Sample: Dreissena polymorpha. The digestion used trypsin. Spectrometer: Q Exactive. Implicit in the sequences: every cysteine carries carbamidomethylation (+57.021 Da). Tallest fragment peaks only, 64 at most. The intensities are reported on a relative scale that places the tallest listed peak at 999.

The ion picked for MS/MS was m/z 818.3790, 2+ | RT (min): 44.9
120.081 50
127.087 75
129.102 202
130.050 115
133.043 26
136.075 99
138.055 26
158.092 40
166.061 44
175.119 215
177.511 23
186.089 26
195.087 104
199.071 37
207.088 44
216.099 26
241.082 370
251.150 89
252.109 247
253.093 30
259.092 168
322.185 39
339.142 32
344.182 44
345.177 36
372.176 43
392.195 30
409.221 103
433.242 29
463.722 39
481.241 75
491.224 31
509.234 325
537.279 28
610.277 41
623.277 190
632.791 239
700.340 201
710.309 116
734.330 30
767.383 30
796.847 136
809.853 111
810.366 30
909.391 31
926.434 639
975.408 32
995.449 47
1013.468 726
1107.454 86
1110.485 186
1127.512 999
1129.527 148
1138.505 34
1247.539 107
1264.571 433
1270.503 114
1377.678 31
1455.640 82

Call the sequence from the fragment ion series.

Precursor neutral mass is 1634.743 Da (m/z 818.3790, charge state 2+).

y ladder, read from the C-terminal end, beginning with water plus a proton (19.018):
y1 175.119: +156.101 = R
y2 322.185: +147.066 = F
y3 409.221: +87.036 = S
y4 537.279: +128.058 = Q
y5 700.340: +163.061 = Y
y7 926.434: +226.094 = a gap that fits E + P (order open)
y8 1013.468: +87.034 = S
y9 1127.512: +114.044 = N
y10 1264.571: +137.059 = H
Delta (MH+ - last y): 371.18 = residues not identified by this step

b series read N-terminus first; origin at a proton (1.007):
b1 130.050: +129.043 = tentatively E
b2 259.092: +129.042 = E
b3 372.176: +113.084 = L/I
b4 509.234: +137.058 = H
b5 623.277: +114.043 = N
b6 710.309: +87.032 = S

Reading, N- to C-terminus: [129.043]ELHNS[226.094]YQSFR (unresolved stretches are given as masses). Leu and Ile weigh the same, so both are written L.

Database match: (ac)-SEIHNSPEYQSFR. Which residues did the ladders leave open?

129.043 = (ac)-S (calculated 129.043)
226.094 = PE (calculated 226.095)
The peptide's calculated mass is 1634.732 Da.

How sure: 0.90
Ions assigned:
1127.512,y9
1013.468,y8
926.434,y7
1264.571,y10
241.082,b2-H2O
509.234,b4
252.109,int. HN
632.791,y10²⁺
175.119,y1
700.340,y5
623.277,b5
1110.485,y9-NH3
259.092,b2
710.309,b6
130.050,b1
809.853,prec-NH3²⁺
1247.539,y10-NH3
409.221,y3
136.075,immonium Y
251.150,int. IH
481.241,a4
120.081,immonium F
995.449,y8-H2O
344.182,a3
372.176,b3
158.092,y1-NH3
322.185,y2
463.722,y7²⁺
339.142,int. HNS
491.224,b4-H2O
392.195,y3-NH3
537.279,y4
216.099,int. QS